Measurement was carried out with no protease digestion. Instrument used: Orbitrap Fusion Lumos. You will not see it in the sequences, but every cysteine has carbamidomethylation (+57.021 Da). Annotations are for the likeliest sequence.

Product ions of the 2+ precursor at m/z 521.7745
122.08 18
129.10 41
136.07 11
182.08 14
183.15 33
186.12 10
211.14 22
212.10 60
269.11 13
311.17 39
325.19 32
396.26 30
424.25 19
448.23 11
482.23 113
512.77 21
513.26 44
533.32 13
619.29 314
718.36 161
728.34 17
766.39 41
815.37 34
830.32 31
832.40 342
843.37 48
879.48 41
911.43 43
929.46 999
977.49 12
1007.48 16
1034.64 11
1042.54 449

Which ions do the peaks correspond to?
- 182.08: y1+ +Y
- 269.11: y2+ +S
- 482.23: y4+ +GR
- 619.29: y5+ +H
- 718.36: y6+ +V
- 832.40: y7+ +N
- 929.46: y8+ +P
- 211.14: b2+ +LP
- 325.19: b3+ +N
- 424.25: b4+ +V
- 815.37: y7-NH3+
- 183.15: a2+
- 396.26: a4+
- 512.77: precursor-H2O++
- 513.26: precursor-NH3++
- 1042.54: precursor+
- 212.10: internal PN
- 311.17: internal PNV
- 448.23: internal PNVH
- 136.07: Imm-Y

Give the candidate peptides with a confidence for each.
LPNVHGRSY
How sure: secure